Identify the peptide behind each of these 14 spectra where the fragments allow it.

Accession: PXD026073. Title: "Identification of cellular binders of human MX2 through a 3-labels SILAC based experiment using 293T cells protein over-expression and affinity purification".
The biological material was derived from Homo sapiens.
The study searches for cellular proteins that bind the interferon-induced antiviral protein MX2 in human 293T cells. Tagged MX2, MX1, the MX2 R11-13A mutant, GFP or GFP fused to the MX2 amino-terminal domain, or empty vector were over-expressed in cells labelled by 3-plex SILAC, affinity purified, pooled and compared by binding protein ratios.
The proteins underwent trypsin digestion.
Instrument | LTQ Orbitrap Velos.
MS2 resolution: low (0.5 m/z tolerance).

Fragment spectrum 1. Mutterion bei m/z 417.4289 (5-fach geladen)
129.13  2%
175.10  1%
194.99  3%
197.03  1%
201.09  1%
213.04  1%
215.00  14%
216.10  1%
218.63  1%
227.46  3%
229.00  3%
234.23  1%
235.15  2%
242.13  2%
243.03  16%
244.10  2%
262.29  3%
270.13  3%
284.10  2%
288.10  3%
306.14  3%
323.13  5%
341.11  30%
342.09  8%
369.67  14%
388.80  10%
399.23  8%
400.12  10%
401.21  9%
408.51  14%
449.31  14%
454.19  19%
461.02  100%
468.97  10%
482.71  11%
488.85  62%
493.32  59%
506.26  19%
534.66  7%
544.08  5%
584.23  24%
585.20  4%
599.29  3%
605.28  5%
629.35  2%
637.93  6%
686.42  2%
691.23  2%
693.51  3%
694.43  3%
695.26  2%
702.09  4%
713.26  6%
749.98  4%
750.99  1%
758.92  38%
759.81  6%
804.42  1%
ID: IELK[Carbamidomethyl]GIDFKEDGNILGHK (long shot) or [Carbamidomethyl]-IELKGIDFKEDGNILGHK (long shot) or IELKGIDFK[Carbamidomethyl]EDGNILGHK (long shot) or IELKGID[Carbamidomethyl]FKEDGNILGHK (long shot)
These differ only in where the modification sits.
Fragment matches, taking the likeliest candidate: 215.00 is a2; 243.03 is b2; 284.10 is y2; 323.13 is y3-H2O; 341.11 is y3; 369.67 is y7²⁺; 449.31 is b11³⁺; 454.19 is y4; 482.71 is y9-H2O²⁺; 506.26 is b13³⁺; 702.09 is b12²⁺; 758.92 is b13²⁺

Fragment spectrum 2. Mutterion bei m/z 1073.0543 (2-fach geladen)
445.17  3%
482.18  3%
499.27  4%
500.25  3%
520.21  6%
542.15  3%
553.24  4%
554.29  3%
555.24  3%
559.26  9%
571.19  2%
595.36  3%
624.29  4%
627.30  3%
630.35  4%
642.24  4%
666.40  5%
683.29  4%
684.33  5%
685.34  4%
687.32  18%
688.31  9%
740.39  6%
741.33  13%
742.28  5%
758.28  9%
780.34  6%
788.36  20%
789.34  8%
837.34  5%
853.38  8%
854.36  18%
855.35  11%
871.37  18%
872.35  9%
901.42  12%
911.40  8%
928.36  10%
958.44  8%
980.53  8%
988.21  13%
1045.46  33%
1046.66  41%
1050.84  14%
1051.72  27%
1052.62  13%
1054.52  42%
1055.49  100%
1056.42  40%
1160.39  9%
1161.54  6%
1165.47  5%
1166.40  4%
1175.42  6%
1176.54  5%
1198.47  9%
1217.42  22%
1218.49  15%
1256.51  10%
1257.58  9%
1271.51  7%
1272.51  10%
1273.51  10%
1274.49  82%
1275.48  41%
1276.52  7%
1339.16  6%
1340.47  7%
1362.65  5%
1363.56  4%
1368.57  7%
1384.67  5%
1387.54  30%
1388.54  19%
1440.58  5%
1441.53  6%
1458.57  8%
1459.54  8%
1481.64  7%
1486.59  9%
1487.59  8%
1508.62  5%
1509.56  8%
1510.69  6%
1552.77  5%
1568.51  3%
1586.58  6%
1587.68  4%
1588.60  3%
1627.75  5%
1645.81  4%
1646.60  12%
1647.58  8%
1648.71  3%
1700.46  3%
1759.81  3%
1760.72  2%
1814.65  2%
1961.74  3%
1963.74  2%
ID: GITNLC[Carbamidomethyl]VIGGDGSLTGANLFR[Label:13C(6)15N(4)] (toss-up) or GITNLC[Carbamidomethyl]VIGGDGSLTGANIFR[Label:13C(6)15N(4)] (toss-up)
Leucine and isoleucine cannot be told apart here.
Fragment matches, taking the likeliest candidate: 445.17 is y3; 482.18 is b5-NH3; 499.27 is b5; 542.15 is y4-NH3; 559.26 is y4; 630.35 is y5; 642.24 is b6-NH3; 687.32 is y6; 688.31 is y6 13C; 740.39 is b7-H2O; 741.33 is b7-NH3; 742.28 is b7-NH3 13C; 758.28 is b7; 788.36 is y7; 789.34 is y7 13C; 853.38 is b8-H2O; 854.36 is b8-NH3; 855.35 is b8-NH3 13C; 871.37 is b8; 872.35 is b8 13C; 901.42 is y8; 911.40 is b9-NH3; 928.36 is b9; 1045.46 is y10; 1160.39 is y11; 1161.54 is y11 13C; 1217.42 is y12; 1218.49 is y12 13C; 1256.51 is y13-H2O; 1257.58 is y13-H2O 13C; 1274.49 is y13; 1275.48 is y13 13C; 1340.47 is b14-NH3; 1387.54 is y14; 1388.54 is y14 13C; 1440.58 is b15-H2O; 1441.53 is b15-NH3; 1458.57 is b15; 1459.54 is b15 13C; 1486.59 is y15; 1487.59 is y15 13C; 1586.58 is b17; 1587.68 is b17 13C; 1646.60 is y16; 1647.58 is y16 13C; 1759.81 is y17; 1760.72 is y17 13C

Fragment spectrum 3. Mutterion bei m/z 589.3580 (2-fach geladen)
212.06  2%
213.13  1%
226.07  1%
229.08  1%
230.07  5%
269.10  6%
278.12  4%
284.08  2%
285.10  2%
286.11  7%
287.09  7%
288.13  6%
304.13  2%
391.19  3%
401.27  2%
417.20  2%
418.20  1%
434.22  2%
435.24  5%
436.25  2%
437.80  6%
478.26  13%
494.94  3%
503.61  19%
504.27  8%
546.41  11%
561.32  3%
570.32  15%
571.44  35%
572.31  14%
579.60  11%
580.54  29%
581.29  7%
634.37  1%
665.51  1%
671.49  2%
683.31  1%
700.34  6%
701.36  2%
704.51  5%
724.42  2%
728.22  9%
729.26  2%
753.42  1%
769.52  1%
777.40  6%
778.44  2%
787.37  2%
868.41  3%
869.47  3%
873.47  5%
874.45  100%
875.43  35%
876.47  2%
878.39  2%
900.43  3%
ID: GNK[Label:2H(4)]PWISLPR[Label:13C(6)] (near certain)
Precursor mass error: +0.2 ppm | Order not shown by the fragments: G1-N2, W5-I6, P9-R10
Fragment matches: 278.12 is y2; 286.11 is b3-H2O; 391.19 is y3; 401.27 is b4; 437.80 is y7²⁺; 478.26 is y4; 503.61 is y8²⁺; 570.32 is b5-NH3; 580.54 is p-H2O²⁺; 700.34 is b6; 701.36 is b6 13C; 777.40 is y6; 778.44 is y6 13C; 787.37 is b7; 874.45 is y7; 875.43 is y7 13C; 900.43 is b8

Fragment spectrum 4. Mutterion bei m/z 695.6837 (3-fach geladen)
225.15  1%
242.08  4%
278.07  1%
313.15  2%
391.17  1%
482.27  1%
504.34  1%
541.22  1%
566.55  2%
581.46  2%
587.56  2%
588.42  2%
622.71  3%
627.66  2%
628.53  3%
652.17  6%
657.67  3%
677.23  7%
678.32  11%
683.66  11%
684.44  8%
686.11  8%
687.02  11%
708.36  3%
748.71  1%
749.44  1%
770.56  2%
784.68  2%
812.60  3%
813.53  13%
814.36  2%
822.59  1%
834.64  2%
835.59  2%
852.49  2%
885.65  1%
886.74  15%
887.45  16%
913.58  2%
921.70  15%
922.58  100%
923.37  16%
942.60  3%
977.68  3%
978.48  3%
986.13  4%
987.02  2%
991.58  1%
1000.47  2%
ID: LQAFGFC[Carbamidomethyl]EYK[Label:2H(4)]EPESTLR[Label:13C(6)] (near certain)
Precursor mass error: +0.5 ppm | Protein: RNA-binding protein 25 (RBM25, P49756) | Organism: Homo sapiens | Order not shown by the fragments: L1-Q2, G5-E11, P12-R17
Fragment matches: 242.08 is b2; 313.15 is b3; 708.36 is y6; 813.53 is y13²⁺; 886.74 is y14²⁺; 922.58 is y15²⁺

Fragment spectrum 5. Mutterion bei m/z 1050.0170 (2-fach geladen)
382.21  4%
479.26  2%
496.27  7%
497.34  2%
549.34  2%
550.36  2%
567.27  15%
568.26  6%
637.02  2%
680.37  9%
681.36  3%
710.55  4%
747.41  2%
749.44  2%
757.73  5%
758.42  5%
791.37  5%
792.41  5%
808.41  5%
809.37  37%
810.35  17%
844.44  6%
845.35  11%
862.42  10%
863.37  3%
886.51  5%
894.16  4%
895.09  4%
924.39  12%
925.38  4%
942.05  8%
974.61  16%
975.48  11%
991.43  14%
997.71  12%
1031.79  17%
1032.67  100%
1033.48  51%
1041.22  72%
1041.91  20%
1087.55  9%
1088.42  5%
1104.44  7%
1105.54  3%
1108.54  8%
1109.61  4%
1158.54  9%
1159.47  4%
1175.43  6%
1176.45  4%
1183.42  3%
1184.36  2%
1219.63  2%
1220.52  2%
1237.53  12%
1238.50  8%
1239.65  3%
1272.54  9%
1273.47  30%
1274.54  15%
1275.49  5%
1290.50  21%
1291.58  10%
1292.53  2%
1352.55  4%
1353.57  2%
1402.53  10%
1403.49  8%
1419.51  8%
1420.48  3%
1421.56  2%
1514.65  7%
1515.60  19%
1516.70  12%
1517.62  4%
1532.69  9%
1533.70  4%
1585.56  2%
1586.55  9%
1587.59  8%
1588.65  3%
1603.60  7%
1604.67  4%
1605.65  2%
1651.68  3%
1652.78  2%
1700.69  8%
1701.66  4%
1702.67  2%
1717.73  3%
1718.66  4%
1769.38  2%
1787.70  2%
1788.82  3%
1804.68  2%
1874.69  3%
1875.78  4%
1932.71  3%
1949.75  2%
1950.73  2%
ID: QAQQER[Label:13C(6)]DELADEIANSSGK[Label:2H(4)] (near certain)
Precursor mass error: +1.1 ppm | Protein: Myosin-9 (MYH9, P35579) | Organism: Homo sapiens | Order not shown by the fragments: Q1-Q3, Q4-R6, S17-K19
Fragment matches: 382.21 is y4; 496.27 is y5; 497.34 is y5 13C; 549.34 is y6-H2O; 567.27 is y6; 680.37 is y7; 681.36 is y7 13C; 747.41 is b6; 791.37 is y8-H2O; 792.41 is y8-NH3; 809.37 is y8; 810.35 is y8 13C; 844.44 is b7-H2O; 845.35 is b7-NH3; 862.42 is b7; 863.37 is b7 13C; 886.51 is y16²⁺; 924.39 is y9; 925.38 is y9 13C; 991.43 is b8; 1041.22 is p-H2O²⁺; 1087.55 is b9-NH3; 1088.42 is b9-NH3 13C; 1104.44 is b9; 1105.54 is b9 13C; 1108.54 is y11; 1109.61 is y11 13C; 1158.54 is b10-NH3; 1159.47 is b10-NH3 13C; 1175.43 is b10; 1176.45 is b10 13C; 1219.63 is y12-H2O; 1237.53 is y12; 1238.50 is y12 13C; 1272.54 is b11-H2O; 1273.47 is b11-NH3; 1274.54 is b11-NH3 13C; 1290.50 is b11; 1291.58 is b11 13C; 1352.55 is y13; 1353.57 is y13 13C; 1402.53 is b12-NH3; 1403.49 is b12-NH3 13C; 1419.51 is b12; 1420.48 is b12 13C; 1515.60 is b13-NH3; 1516.70 is b13-NH3 13C; 1532.69 is b13; 1533.70 is b13 13C; 1603.60 is b14; 1604.67 is b14 13C; 1700.69 is b15-NH3; 1701.66 is b15-NH3 13C; 1717.73 is b15; 1718.66 is b15 13C; 1804.68 is b16

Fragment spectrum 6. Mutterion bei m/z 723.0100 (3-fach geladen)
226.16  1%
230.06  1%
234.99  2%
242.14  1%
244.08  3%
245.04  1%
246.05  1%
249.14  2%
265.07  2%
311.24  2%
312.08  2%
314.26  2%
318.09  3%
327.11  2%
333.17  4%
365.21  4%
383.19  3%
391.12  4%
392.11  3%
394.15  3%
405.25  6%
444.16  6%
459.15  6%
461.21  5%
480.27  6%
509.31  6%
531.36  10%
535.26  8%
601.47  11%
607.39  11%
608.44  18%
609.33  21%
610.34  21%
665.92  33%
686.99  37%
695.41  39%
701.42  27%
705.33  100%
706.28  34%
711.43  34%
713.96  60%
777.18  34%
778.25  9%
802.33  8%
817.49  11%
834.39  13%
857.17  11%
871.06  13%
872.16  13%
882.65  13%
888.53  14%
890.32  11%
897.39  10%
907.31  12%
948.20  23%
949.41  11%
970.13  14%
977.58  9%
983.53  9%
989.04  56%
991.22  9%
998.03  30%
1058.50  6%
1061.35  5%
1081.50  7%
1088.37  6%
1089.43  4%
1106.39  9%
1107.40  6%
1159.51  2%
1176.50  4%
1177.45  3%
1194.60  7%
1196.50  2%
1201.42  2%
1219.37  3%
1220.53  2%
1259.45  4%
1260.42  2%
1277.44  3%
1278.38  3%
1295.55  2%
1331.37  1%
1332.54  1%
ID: TAFDEAIAELDTLNEESYK[Label:13C(6)15N(2)] (near certain)
Precursor mass error: -0.6 ppm | Protein: 14-3-3 protein beta/alpha (YWHAB, P31946) | Organism: Homo sapiens | Order not shown by the fragments: T1-A2, F3-E5, A6-E9, N14-E15, Y18-K19
Fragment matches: 318.09 is y2; 405.25 is y3; 531.36 is b10²⁺; 665.92 is y11-H2O²⁺; 686.99 is b13-H2O²⁺; 695.41 is b13²⁺; 701.42 is y12-H2O²⁺; 777.18 is y6; 778.25 is y6 13C; 802.33 is y14²⁺; 817.49 is b15²⁺; 890.32 is y7; 948.20 is b9; 989.04 is y17-H2O²⁺; 991.22 is y8; 998.03 is y17²⁺; 1061.35 is b10; 1088.37 is y9-H2O; 1089.43 is y9-H2O 13C; 1106.39 is y9; 1107.40 is y9 13C; 1176.50 is b11; 1177.45 is b11 13C; 1201.42 is y10-H2O; 1219.37 is y10; 1220.53 is y10 13C; 1259.45 is b12-H2O; 1260.42 is b12-H2O 13C; 1277.44 is b12; 1278.38 is b12 13C

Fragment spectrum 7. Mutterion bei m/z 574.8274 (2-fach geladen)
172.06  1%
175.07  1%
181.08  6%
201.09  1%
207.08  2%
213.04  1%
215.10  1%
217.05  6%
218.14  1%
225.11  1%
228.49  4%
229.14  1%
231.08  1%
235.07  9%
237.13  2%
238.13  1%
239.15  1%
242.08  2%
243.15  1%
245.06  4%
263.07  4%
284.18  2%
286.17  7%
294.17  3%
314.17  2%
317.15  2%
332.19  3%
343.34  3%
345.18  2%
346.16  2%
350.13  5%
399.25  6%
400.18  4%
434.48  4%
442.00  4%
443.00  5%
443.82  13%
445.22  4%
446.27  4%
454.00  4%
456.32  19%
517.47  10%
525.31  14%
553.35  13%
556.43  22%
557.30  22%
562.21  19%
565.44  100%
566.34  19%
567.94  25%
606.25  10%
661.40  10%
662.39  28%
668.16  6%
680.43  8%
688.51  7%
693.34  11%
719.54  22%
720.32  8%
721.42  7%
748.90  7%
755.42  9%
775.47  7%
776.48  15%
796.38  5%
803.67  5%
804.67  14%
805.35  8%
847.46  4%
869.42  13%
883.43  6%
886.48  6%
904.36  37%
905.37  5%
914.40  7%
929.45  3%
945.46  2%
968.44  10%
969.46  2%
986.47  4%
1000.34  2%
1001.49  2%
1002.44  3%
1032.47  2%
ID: VYSLDDIR[Label:13C(6)]R[Label:13C(6)] (near certain)
Precursor mass error: +1.2 ppm | Protein: DNA replication licensing factor MCM6 (MCM6, Q14566) | Organism: Homo sapiens | Order not shown by the fragments: L4-D5
Fragment matches: 181.08 is y1; 235.07 is a2; 245.06 is b2-H2O; 263.07 is b2; 286.17 is y4²⁺; 332.19 is b3-H2O; 343.34 is y2; 350.13 is b3; 443.82 is y7²⁺; 445.22 is b4-H2O; 456.32 is y3; 525.31 is y8²⁺; 553.35 is y4-H2O; 565.44 is p-H2O²⁺; 693.34 is b6; 869.42 is y7-NH3; 886.48 is y7; 968.44 is b8; 969.46 is b8 13C

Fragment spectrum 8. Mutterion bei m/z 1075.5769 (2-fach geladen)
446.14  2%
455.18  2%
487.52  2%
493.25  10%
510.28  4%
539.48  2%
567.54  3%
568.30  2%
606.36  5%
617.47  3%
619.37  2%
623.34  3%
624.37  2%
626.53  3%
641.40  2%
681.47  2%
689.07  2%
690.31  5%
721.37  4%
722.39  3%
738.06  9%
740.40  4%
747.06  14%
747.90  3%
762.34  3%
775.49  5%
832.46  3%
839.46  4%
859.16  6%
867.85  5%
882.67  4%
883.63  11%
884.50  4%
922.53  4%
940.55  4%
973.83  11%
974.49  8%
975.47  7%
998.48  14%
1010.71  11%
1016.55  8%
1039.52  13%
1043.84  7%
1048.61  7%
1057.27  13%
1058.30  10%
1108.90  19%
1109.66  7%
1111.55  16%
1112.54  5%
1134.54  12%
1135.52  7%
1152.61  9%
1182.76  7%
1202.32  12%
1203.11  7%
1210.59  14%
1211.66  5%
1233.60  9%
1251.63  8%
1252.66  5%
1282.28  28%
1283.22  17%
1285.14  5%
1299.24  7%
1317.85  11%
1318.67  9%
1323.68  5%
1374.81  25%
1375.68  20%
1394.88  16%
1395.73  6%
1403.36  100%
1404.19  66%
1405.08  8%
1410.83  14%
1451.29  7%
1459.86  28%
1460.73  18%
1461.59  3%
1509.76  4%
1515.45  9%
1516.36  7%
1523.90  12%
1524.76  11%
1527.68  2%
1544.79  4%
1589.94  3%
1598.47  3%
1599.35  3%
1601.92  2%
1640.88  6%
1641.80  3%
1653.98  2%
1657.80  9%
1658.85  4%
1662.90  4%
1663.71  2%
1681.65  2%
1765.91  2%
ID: GIDVQQVSLVINYDLPTNR[Label:13C(6)] (near certain)
Precursor mass error: -3.8 ppm | Order not shown by the fragments: G1-V4, N12-Y13, P16-R19
Fragment matches: 493.25 is y4; 606.36 is y5; 623.34 is b6-H2O; 641.40 is b6; 721.37 is y6; 740.40 is b7; 883.63 is y15²⁺; 922.53 is b9-H2O; 940.55 is b9; 998.48 is y8; 1039.52 is b10; 1111.55 is y9; 1112.54 is y9 13C; 1134.54 is b11-H2O; 1152.61 is b11; 1210.59 is y10; 1211.66 is y10 13C; 1323.68 is y11; 1410.83 is y12; 1509.76 is y13; 1527.68 is b14-NH3; 1544.79 is b14; 1640.88 is b15-NH3; 1641.80 is b15-NH3 13C; 1657.80 is b15; 1658.85 is b15 13C; 1765.91 is y15

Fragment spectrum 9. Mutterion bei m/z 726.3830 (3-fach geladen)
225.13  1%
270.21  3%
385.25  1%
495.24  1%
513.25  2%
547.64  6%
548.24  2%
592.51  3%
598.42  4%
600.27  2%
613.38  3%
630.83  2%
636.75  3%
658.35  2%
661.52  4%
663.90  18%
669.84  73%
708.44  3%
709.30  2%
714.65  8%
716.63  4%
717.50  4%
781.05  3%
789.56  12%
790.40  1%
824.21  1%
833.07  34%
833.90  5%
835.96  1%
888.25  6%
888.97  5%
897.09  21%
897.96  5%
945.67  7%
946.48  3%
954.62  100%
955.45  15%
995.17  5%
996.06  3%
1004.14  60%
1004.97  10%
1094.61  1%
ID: GIVDQSQQAYQEAFEISK[Label:2H(4)]K[Label:2H(4)] (very likely)
Precursor mass error: +0.9 ppm | Protein: 14-3-3 protein zeta/delta (YWHAZ, P63104) | Organism: Homo sapiens | Order not shown by the fragments: G1-I2, A9-K19
Fragment matches: 270.21 is b3; 385.25 is b4; 513.25 is b5; 598.42 is y15³⁺; 600.27 is b6; 636.75 is y16³⁺; 661.52 is y11²⁺; 663.90 is y17-H2O³⁺; 669.84 is y17³⁺; 789.56 is y13²⁺; 833.07 is y14²⁺; 897.09 is y15²⁺; 945.67 is y16-H2O²⁺; 954.62 is y16²⁺; 995.17 is y17-H2O²⁺; 1004.14 is y17²⁺

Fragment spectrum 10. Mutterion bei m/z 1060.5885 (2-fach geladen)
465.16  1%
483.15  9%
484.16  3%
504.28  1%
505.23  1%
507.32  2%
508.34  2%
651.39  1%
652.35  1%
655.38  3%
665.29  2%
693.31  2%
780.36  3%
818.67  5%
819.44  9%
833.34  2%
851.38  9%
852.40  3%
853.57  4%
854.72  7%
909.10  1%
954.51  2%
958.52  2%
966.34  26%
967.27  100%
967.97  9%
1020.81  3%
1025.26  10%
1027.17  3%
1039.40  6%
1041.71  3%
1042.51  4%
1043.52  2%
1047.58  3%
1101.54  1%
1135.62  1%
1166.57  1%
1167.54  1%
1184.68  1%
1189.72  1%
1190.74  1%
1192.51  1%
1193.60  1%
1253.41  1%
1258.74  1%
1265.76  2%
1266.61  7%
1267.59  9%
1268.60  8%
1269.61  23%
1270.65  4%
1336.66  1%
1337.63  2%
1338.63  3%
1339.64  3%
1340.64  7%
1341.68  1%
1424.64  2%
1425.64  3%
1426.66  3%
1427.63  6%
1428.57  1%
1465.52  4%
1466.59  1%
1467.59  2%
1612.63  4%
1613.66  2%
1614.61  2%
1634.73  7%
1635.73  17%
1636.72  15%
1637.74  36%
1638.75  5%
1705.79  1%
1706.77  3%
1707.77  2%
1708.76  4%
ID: GEPGAAPLSAPAFSLVFPFLK[Label:2H(4)] (near certain)
Precursor mass error: -1.5 ppm | Protein: Stalled ribosome sensor GCN1 (GCN1, Q92616) | Organism: Homo sapiens | Order not shown by the fragments: G1-E2, P3-A5, P7-L8, P11-V16, P18-K21
Fragment matches: 483.15 is b6; 484.16 is b6 13C; 508.34 is y4; 655.38 is y5; 665.29 is a8; 693.31 is b8; 780.36 is b9; 819.44 is y15²⁺; 833.34 is b10-H2O; 851.38 is b10; 852.40 is b10 13C; 967.27 is y19²⁺; 1269.61 is y11; 1270.65 is y11 13C; 1338.63 is a15; 1340.64 is y12; 1341.68 is y12 13C; 1427.63 is y13; 1428.57 is y13 13C; 1465.52 is b16; 1466.59 is b16 13C; 1612.63 is b17; 1613.66 is b17 13C; 1637.74 is y15; 1638.75 is y15 13C; 1708.76 is y16

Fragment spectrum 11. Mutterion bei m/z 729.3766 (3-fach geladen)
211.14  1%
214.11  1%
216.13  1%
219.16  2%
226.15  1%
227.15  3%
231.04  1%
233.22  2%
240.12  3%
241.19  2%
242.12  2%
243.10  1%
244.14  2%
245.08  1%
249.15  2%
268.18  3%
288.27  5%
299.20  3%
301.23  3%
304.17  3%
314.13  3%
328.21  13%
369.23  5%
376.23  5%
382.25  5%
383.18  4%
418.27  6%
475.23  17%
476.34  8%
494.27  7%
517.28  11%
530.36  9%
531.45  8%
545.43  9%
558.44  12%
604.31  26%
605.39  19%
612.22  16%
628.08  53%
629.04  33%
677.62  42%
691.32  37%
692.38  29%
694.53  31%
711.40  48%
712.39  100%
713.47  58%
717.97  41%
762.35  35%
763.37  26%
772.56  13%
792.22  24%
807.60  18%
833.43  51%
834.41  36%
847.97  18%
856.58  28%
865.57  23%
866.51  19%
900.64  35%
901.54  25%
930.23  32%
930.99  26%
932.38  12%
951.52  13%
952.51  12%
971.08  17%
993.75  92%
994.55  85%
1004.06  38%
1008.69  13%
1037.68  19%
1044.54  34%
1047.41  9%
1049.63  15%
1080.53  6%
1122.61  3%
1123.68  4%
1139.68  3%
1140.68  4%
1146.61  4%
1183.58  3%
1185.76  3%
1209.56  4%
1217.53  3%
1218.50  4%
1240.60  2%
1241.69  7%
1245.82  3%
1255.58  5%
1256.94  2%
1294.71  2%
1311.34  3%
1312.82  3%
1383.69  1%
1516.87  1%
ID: AGYTDK[Label:2H(4)]VVIGMDVAASEFFR[Label:13C(6)] (near certain)
Precursor mass error: -2.0 ppm | Protein: Alpha-enolase (ENO1, P06733) | Organism: Homo sapiens | Order not shown by the fragments: A1-I9, F19-R20
Fragment matches: 328.21 is y2; 475.23 is y3; 604.31 is y4; 612.22 is a6; 628.08 is b12²⁺; 677.62 is b13²⁺; 691.32 is y5; 762.35 is y6; 792.22 is b16²⁺; 833.43 is y7; 856.58 is b17²⁺; 930.23 is b18²⁺; 932.38 is y8; 951.52 is b9; 1008.69 is b10; 1047.41 is y9; 1122.61 is b11-NH3; 1139.68 is b11; 1217.53 is y11-H2O; 1218.50 is y11-NH3

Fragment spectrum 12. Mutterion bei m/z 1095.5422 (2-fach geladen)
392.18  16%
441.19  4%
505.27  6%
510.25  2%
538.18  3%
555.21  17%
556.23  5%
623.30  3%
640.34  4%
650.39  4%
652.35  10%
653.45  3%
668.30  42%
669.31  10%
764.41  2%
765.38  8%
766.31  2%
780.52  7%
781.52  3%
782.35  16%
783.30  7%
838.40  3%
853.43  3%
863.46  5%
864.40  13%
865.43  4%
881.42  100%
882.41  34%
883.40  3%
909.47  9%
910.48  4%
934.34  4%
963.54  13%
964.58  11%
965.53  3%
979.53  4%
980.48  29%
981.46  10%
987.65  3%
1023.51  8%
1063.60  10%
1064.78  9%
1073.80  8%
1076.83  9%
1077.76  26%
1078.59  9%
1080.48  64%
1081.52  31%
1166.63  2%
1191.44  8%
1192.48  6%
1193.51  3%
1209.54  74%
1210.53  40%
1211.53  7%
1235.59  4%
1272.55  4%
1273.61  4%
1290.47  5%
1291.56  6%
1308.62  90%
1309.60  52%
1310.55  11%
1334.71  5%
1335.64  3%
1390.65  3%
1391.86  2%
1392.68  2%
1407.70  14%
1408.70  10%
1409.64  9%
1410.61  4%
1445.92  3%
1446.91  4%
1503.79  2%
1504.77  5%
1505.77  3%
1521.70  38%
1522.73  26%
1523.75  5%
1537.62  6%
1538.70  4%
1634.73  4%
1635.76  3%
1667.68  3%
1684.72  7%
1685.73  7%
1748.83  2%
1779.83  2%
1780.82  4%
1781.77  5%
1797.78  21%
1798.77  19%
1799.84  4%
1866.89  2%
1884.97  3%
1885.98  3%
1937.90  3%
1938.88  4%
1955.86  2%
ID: NRLQQE[Dehydrated]LDDLTVDLDHQR (likely) or NRLQQELD[Dehydrated]DLTVDLDHQR (long shot)
These differ only in where the modification sits.
Fragment matches, taking the likeliest candidate: 538.18 is y4-NH3; 555.21 is y4; 556.23 is y4 13C; 623.30 is b5-NH3; 640.34 is b5; 650.39 is y5-H2O; 668.30 is y5; 669.31 is y5 13C; 765.38 is y6-H2O; 783.30 is y6; 864.40 is b7; 979.53 is b8; 1291.56 is b11-NH3; 1308.62 is b11; 1309.60 is b11 13C; 1390.65 is b12-NH3; 1407.70 is b12; 1408.70 is b12 13C; 1504.77 is b13-H2O; 1522.73 is b13; 1523.75 is b13 13C; 1635.76 is b14

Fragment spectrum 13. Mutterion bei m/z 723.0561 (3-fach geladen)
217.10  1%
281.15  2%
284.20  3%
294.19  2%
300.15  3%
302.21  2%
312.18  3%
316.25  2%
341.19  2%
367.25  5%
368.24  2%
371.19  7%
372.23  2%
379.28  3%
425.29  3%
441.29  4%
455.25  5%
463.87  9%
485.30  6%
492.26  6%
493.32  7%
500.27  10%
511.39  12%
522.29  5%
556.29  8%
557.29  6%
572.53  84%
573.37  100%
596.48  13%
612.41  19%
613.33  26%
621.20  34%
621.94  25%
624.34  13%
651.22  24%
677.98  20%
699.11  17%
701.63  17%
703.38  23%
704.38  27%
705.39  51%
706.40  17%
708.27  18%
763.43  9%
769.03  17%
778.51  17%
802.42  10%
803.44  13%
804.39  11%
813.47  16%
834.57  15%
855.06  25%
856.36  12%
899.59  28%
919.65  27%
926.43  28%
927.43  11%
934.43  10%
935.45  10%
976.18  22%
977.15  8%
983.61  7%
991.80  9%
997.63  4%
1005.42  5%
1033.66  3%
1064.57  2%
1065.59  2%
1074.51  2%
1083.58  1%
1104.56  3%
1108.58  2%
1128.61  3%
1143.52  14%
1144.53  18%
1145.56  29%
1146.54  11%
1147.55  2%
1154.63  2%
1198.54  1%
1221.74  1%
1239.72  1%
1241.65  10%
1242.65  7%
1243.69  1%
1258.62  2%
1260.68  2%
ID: AHQANQLYPFAISLIESVR[Label:13C(6)15N(4)] (near certain)
Precursor mass error: +0.2 ppm | Protein: Cytoplasmic dynein 1 heavy chain 1 (DYNC1H1, Q14204) | Organism: Homo sapiens | Order not shown by the fragments: A1-N5, Q6-L7, Y8-P9, A11-I12, S13-L14, V18-R19
Fragment matches: 284.20 is y2; 371.19 is y3; 372.23 is y3 13C; 463.87 is b8²⁺ or y8²⁺; 500.27 is y4; 522.29 is b5; 572.53 is y10²⁺; 612.41 is b11-H2O²⁺ or y11-H2O²⁺; 613.33 is y5; 621.20 is b11²⁺ or y11²⁺; 677.98 is b12²⁺; 703.38 is y12²⁺; 763.43 is b7; 769.03 is b14-H2O²⁺; 813.47 is y7; 834.57 is b15²⁺; 926.43 is b8 or y8; 997.63 is y9; 1005.42 is b9-H2O; 1144.53 is y10; 1241.65 is y11 or b11

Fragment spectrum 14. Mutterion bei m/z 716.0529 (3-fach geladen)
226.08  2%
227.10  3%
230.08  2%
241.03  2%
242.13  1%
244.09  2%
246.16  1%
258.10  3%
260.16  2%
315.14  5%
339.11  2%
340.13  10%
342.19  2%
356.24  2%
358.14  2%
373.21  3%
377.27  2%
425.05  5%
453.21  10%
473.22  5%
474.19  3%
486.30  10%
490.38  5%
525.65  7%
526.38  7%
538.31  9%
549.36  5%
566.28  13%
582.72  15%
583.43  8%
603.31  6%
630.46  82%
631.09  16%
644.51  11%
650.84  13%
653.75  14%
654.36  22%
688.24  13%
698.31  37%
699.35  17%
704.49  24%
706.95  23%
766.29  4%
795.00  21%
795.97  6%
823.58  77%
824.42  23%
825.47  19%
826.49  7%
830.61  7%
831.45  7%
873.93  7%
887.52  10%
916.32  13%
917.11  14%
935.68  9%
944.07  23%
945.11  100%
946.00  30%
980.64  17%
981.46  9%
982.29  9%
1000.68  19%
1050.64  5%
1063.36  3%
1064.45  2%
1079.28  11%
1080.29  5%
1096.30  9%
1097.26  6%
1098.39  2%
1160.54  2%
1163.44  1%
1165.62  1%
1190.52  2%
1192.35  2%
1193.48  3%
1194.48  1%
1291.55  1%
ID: WAGWGHASENPKLPELLLK (near certain)
Precursor mass error: -0.1 ppm | Protein: Acetyl-CoA carboxylase 1 (ACACA, Q13085) | Organism: Homo sapiens | Order not shown by the fragments: H6-E9, K12-E15
Fragment matches: 230.08 is a2; 258.10 is b2; 260.16 is y2; 315.14 is b3; 356.24 is y3-NH3; 373.21 is y3; 486.30 is y4; 582.72 is y10²⁺; 630.46 is y17³⁺; 654.36 is y18³⁺; 795.00 is y14²⁺; 823.58 is y15²⁺; 887.52 is b16²⁺; 916.32 is y16²⁺; 935.68 is y8-H2O or b17-NH3²⁺; 944.07 is b17²⁺; 945.11 is y17²⁺; 980.64 is y18²⁺; 1000.68 is b18²⁺; 1050.64 is y9; 1096.30 is b10; 1097.26 is b10 13C; 1193.48 is b11; 1194.48 is b11 13C